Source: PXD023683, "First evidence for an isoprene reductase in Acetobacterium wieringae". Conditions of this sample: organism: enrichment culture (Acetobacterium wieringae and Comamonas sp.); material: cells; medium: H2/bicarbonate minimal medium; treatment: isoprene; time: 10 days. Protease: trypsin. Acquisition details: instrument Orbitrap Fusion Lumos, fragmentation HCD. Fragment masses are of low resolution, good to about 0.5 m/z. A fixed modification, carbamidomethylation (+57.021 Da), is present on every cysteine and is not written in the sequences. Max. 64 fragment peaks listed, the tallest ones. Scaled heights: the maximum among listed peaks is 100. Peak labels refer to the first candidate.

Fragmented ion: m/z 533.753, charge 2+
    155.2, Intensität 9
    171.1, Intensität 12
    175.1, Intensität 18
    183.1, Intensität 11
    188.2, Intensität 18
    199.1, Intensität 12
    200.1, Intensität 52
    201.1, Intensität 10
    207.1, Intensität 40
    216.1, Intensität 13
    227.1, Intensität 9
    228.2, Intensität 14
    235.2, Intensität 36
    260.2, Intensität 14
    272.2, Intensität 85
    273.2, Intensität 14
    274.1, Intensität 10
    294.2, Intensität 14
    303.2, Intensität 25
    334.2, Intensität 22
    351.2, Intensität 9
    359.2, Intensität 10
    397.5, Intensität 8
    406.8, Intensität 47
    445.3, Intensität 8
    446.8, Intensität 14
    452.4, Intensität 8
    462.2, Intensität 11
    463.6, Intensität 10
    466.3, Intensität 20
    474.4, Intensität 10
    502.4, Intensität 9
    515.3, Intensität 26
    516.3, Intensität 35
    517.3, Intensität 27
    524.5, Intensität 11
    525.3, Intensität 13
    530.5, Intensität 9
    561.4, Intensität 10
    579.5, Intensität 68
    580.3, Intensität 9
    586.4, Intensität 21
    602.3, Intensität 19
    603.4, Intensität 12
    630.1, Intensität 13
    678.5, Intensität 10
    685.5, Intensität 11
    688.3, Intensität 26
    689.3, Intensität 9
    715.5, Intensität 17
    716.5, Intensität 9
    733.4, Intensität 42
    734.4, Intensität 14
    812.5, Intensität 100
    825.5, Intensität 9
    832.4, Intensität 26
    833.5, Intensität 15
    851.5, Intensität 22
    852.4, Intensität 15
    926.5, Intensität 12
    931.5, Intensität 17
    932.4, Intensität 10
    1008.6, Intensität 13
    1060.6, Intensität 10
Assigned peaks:
175.1	y1+ +R
272.2	y2+ +P
602.3	y5+ +QSD
733.4	y6+ +M
832.4	y7+ +V
235.2	b2+ +SF
334.2	b3+ +V
207.1	a2+
734.4	y6+ isotope
833.5	y7+ isotope
Peptide matches:
1. SFVMQSDPR | 0.98
Calculated monoisotopic mass: 1065.4913 Da
Residues whose order the peaks leave open: S1-F2, Q5-D7